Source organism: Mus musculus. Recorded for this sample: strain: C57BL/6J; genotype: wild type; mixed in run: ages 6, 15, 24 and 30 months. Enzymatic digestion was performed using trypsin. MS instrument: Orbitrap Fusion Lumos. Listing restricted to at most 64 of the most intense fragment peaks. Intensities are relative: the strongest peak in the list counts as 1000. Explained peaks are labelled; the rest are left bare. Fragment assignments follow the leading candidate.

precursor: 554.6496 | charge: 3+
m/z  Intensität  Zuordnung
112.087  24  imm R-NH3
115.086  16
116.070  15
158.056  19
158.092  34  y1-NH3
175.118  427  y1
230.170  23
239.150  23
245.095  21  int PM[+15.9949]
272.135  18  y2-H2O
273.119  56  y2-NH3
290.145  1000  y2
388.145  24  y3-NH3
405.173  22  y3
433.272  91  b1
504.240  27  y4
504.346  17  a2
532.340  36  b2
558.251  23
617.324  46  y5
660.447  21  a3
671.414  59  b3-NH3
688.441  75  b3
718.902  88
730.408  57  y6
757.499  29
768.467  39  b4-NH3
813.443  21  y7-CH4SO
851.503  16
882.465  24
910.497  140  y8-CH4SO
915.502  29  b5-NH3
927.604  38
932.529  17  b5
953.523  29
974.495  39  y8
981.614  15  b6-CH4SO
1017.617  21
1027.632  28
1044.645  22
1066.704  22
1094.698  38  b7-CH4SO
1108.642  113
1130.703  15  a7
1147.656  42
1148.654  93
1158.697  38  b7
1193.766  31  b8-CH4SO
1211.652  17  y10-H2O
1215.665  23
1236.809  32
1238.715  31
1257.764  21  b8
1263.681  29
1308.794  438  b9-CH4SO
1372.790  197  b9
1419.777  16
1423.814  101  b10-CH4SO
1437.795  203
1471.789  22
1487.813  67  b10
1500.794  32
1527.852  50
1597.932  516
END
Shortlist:
- [+304.2071]-QVRPM[+15.9949]LLVDDR: 99%
PTMs: a TMTpro tag on the N-terminus and oxidation on M5
Precursor mass error: +0.9 ppm
Backbone bonds with an ion: 9 of 10
Protein match: Haloacid dehalogenase-like hydrolase domain-containing protein 2 (Hdhd2, Q3UGR5)